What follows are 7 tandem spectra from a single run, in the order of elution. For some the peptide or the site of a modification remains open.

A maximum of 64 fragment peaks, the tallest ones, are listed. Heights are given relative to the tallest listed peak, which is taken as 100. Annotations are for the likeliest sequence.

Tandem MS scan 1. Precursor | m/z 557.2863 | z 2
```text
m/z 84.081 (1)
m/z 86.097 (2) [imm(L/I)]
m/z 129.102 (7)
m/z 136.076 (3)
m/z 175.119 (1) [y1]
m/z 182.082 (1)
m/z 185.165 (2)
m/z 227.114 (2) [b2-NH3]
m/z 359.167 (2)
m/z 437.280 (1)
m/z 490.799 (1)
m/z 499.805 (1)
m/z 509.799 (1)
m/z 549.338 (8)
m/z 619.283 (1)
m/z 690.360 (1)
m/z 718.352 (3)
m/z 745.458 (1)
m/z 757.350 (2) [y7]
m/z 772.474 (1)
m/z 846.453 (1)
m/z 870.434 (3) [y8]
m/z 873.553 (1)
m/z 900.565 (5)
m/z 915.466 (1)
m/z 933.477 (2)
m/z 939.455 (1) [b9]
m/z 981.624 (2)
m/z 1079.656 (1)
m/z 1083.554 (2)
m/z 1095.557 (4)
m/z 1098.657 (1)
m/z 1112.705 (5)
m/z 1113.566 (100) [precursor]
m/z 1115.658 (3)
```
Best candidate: SRISSSSFSR, very likely, 90%
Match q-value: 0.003

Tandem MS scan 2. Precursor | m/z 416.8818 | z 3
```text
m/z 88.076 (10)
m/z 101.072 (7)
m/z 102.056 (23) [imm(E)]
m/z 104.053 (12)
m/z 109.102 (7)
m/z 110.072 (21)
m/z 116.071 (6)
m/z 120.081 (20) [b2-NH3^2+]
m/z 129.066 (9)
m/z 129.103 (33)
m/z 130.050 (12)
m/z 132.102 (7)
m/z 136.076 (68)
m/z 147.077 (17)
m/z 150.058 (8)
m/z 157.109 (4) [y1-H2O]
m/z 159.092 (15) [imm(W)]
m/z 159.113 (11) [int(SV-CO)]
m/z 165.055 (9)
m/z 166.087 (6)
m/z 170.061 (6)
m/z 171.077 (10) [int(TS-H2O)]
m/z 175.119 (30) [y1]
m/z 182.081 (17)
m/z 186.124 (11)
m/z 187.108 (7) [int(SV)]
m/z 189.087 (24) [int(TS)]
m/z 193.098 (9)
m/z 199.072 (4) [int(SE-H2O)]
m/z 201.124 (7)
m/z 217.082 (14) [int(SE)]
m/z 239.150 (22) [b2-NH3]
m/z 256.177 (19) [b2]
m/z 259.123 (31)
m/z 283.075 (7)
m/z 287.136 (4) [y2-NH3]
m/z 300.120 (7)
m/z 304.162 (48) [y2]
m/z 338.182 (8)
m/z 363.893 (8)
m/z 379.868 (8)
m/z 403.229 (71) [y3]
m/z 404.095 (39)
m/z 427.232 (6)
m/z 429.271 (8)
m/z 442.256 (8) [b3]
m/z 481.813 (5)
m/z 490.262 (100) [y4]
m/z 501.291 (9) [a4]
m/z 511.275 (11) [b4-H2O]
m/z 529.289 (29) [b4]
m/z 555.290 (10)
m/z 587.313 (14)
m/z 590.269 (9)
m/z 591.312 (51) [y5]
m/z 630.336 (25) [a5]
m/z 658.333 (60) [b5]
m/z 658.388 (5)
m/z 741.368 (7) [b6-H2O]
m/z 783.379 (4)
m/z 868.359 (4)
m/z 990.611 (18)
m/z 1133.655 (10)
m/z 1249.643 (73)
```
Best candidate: VRWSETSVER, near certain, 99%
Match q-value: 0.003

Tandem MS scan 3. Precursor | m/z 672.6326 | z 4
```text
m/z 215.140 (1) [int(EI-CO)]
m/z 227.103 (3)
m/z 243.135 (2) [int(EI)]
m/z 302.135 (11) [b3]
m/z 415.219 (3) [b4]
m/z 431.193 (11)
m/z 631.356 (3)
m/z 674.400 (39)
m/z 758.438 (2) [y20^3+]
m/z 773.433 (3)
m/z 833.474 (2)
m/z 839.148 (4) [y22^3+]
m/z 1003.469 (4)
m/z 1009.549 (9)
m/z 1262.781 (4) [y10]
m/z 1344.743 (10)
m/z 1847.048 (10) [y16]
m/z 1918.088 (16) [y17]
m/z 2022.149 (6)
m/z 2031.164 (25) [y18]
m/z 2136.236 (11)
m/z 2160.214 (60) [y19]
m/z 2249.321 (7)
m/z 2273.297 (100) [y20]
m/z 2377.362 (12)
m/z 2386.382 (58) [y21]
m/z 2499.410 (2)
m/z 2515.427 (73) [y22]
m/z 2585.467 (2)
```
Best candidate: TAEILELAGNAARDNKKTRIIPRH, very likely, 90%
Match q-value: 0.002

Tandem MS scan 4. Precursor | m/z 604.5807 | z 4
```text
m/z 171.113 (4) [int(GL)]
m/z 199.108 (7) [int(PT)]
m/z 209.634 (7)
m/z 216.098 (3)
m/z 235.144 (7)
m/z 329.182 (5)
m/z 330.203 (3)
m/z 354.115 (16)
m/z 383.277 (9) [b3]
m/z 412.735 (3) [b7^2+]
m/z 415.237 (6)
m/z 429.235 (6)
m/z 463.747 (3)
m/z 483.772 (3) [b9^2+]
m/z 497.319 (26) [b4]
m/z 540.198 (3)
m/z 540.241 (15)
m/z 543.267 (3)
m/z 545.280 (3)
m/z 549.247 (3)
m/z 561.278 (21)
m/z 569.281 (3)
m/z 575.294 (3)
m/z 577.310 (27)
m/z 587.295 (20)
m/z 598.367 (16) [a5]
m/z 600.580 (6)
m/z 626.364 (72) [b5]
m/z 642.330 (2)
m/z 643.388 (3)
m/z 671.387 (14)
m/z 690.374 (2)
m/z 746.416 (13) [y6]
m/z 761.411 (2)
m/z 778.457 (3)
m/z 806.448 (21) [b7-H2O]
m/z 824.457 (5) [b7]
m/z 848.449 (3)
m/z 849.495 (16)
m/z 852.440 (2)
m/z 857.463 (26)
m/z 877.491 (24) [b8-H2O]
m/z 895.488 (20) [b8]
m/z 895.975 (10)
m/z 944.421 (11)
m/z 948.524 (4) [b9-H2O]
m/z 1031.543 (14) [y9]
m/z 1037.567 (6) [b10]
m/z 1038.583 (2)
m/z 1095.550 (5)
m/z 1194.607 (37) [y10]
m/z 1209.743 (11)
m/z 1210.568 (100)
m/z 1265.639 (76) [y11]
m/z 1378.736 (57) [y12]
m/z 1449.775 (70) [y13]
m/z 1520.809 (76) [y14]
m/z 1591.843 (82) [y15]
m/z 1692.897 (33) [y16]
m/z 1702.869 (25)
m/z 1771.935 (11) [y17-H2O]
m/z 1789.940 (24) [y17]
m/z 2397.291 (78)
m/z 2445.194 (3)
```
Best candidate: RIINEPTAAAIAYGLDKREGEK, near certain, 99%
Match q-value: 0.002

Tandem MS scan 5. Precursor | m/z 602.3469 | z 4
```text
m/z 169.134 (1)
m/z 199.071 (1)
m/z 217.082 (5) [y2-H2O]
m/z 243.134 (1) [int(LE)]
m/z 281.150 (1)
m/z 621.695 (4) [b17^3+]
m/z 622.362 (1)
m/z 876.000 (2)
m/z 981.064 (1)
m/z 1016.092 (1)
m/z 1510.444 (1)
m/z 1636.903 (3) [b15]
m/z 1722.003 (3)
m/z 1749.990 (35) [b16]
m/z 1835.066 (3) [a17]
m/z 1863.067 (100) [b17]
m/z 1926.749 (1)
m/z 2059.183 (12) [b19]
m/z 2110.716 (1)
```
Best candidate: LSEKAKPALEDLRQGLLPVLES, toss-up, 60%

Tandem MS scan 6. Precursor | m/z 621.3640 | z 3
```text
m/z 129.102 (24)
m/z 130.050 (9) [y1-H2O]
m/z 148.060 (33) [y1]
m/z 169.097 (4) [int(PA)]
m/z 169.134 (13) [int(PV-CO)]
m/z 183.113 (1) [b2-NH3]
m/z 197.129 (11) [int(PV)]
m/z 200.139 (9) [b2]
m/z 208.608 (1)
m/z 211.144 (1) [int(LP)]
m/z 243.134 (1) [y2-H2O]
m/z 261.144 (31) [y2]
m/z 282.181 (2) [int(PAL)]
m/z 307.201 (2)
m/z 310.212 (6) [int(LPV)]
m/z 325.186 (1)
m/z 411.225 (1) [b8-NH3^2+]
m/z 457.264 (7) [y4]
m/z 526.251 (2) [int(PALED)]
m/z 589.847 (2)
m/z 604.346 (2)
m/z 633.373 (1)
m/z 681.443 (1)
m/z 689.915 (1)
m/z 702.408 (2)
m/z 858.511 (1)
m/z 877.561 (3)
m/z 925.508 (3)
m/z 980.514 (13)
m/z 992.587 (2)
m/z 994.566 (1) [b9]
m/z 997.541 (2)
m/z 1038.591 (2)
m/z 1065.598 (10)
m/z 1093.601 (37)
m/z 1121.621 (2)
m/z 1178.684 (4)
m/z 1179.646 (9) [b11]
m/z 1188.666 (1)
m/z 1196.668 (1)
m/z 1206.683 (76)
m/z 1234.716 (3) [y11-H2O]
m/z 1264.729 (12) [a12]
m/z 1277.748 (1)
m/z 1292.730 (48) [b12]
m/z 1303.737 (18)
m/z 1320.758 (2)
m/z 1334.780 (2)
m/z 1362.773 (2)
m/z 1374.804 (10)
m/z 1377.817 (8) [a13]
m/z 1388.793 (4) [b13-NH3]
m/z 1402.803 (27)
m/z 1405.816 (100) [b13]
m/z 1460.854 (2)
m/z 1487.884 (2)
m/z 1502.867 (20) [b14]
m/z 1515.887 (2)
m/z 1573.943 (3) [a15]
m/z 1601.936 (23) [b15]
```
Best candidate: AKPALEDLRQGLLPVLE, near certain, 99%
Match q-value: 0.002

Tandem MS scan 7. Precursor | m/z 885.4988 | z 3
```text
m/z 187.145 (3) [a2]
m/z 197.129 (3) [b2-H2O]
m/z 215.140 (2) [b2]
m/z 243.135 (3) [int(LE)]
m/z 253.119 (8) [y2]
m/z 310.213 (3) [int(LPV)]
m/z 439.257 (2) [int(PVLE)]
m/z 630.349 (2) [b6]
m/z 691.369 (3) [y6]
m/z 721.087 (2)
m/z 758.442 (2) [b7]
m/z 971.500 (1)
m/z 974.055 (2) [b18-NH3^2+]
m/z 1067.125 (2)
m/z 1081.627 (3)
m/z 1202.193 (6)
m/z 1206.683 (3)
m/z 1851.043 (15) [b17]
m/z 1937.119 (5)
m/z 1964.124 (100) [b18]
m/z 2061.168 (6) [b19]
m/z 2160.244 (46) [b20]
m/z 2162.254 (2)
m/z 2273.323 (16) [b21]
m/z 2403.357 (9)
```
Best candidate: TLSEKAKPALEDLRQGLLPVLESF, very likely, 90%
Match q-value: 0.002

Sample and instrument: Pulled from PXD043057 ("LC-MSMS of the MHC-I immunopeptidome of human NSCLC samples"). The sample was taken from Homo sapiens. The sample: material: lung tumor tissue; clinical group: non-small cell lung carcinoma; extract: MHC class I immunoprecipitation (W6/32), eluted peptides. These are peptides measured without any protease digest. Acquired on orbitrap.